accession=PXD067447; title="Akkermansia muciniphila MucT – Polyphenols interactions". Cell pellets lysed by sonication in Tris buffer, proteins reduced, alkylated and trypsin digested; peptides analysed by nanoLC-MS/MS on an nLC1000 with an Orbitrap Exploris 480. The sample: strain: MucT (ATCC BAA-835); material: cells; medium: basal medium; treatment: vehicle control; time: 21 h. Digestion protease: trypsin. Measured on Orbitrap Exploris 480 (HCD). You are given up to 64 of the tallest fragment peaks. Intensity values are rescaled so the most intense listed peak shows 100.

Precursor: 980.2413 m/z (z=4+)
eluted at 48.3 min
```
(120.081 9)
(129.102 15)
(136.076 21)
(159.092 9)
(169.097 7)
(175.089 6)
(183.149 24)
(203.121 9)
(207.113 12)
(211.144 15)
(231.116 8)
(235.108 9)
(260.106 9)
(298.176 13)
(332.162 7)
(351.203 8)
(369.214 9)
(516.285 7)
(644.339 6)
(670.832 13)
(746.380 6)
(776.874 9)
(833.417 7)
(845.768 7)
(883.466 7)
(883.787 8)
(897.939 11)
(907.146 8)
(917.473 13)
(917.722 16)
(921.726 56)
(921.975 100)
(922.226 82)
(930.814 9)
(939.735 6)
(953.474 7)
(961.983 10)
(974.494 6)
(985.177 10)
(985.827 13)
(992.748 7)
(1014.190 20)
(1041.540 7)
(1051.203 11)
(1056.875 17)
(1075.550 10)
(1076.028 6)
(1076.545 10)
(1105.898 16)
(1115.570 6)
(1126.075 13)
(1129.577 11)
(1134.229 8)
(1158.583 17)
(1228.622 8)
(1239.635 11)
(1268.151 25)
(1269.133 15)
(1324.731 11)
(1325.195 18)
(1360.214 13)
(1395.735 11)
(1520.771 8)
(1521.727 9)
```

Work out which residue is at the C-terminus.
Arginine, R.

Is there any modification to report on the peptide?
No modifications to list.

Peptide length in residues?
It contains 35 residues.

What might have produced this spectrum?
YAPLSAFQSYAALGNLTNLKELPDYVSREEASPFR (confidence 90%)

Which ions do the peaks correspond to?
120.081 -> immonium F, 136.076 -> immonium Y, 207.113 -> a(2), 235.108 -> b(2), 298.176 -> internal PLS, 332.162 -> b(3), 369.214 -> internal APLS, 516.285 -> internal PLSAF, 644.339 -> internal PLSAFQ, 670.832 -> y(11)++, 776.874 -> y(13)++, 833.417 -> y(14)++, 845.768 -> y(22)+++, 883.466 -> y(23)+++, 897.939 -> y(15)++, 907.146 -> y(24)+++, 921.726 -> y(33)++++, 921.975 -> y(33)++++ isotope, 922.226 -> y(33)++++ 2nd isotope, 930.814 -> y(25)+++, 953.474 -> y(16)-NH3++, 961.983 -> y(16)++, 985.177 -> y(26)+++, 1014.190 -> y(27)+++, 1056.875 -> y(28)+++, 1075.550 -> y(18)++, 1105.898 -> y(29)+++, 1126.075 -> y(19)++, 1129.577 -> y(30)+++, 1158.583 -> y(31)+++, 1228.622 -> y(33)+++, 1239.635 -> y(21)++, 1268.151 -> y(22)++, 1360.214 -> y(24)++, 1395.735 -> y(25)++, 1520.771 -> y(27)++